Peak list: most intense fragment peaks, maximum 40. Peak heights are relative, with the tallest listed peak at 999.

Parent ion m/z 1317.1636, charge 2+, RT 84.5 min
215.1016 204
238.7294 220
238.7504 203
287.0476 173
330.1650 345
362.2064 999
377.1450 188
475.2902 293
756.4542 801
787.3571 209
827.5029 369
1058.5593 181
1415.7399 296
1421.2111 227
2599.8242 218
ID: TIDVNDFINWASSLDDAPALISQK
Est. probability: 0.90
Monoisotopic mass: 2632.3021 Da; Precursor mass error: +4.0 ppm; Bonds covered: 6 of 23; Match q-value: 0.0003; Protein's organism: Rattus norvegicus; Measured neutral mass: 2632.313 Da
Marked peaks:
362.2064 → y3
756.4542 → y7
827.5029 → y8
330.1650 → b3
1415.7399 → y14
475.2902 → y4
787.3571 → b7-H2O
215.1016 → int. DV
377.1450 → int. NDF

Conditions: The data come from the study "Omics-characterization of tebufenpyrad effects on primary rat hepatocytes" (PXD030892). The material is from Rattus norvegicus. Digestion of the proteins employed trypsin. What were the spectra measured on? Q Exactive.